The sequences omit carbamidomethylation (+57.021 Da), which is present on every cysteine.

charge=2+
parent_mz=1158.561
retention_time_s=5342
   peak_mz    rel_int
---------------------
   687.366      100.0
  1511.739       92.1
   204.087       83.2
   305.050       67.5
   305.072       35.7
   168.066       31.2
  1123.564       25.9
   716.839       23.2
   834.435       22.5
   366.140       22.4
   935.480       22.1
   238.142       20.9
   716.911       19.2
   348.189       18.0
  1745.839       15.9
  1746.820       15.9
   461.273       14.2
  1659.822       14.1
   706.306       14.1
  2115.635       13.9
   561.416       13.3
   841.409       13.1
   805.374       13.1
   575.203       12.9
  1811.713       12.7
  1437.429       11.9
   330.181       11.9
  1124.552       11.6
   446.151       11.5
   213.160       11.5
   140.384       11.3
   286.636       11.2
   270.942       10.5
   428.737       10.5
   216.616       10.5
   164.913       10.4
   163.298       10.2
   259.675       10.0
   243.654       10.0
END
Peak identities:
ion	m/z
y3	348.189
y4	461.273
y6	687.366
y7	834.435
y8	935.480
y10	1123.564
y13	1511.739
y15	1745.839
b2	213.160
b7	805.374
y3-18	330.181
internal DDQS	446.151
Hits:
#1 IVDDQSFPYQSTTFPELSNK (confidence 0.90)
Formula: C104H154N24O36 | Calculated monoisotopic mass: 2315.0958 Da | Intensity explained: 40% | Cleavages seen: 9 of 19 | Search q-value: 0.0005 | Protein match: Beta-hexosaminidase subunit beta (Hexb, P20060) | Organism: Mus musculus | Observed mass: 2315.107 Da | Specificity: one end was not made by the enzyme | Residues the ladder does not order: I1-V2, D3-Q5, S6-F7, P8-Q10, S11-T12, P15-E16, S18-K20

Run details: In terms of species, the sample is from Mus musculus. enzyme=trypsin. Data were collected with HCD fragmentation on Q Exactive HF.